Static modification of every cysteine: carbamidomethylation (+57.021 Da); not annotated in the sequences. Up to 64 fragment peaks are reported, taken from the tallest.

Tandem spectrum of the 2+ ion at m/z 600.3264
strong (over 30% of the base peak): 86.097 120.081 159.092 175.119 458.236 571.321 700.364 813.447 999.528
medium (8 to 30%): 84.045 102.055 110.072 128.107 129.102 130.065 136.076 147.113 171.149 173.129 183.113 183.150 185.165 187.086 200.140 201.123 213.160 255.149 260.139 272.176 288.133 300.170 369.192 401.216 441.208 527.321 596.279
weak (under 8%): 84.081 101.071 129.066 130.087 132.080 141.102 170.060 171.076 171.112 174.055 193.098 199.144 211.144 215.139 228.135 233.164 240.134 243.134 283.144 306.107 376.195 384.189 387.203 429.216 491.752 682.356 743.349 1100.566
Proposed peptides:
1. VTWLEIGPER [very high, 99%]
PTMs: none
Elemental formula: C55H86N14O16
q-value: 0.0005
Protein match: Putative UDP-glucuronosyltransferase ugt-58 (ugt-58, Q20086)
Location: 48-57
Organism: Caenorhabditis elegans
What each peak is: [(84.045, "immonium E-H2O"), (86.097, "immonium L/I"), (102.055, "immonium E"), (159.092, "immonium W"), (171.112, "internal-IG"), (173.129, "a(2)"), (175.119, "y(1)"), (183.113, "b(2)-H2O"), (201.123, "b(2)"), (215.139, "internal-LE-CO"), (243.134, "internal-LE"), (260.139, "internal-TW-CO"), (272.176, "internal-WL-CO"), (288.133, "internal-TW"), (300.170, "internal-WL"), (369.192, "b(3)-H2O"), (384.189, "y(3)-NH3"), (387.203, "b(3)"), (401.216, "y(3)"), (429.216, "internal-WLE"), (441.208, "y(4)-NH3"), (458.236, "y(4)"), (491.752, "y(8)-NH3++"), (571.321, "y(5)"), (682.356, "y(6)-H2O"), (700.364, "y(6)"), (813.447, "y(7)"), (999.528, "y(8)"), (1100.566, "y(9)")]

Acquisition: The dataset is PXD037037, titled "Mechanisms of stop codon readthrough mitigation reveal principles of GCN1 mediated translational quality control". Species listed for the study: Caenorhabditis elegans and Homo sapiens. The peptides result from digestion with trypsin. Instrument: Q Exactive HF; fragmentation: HCD.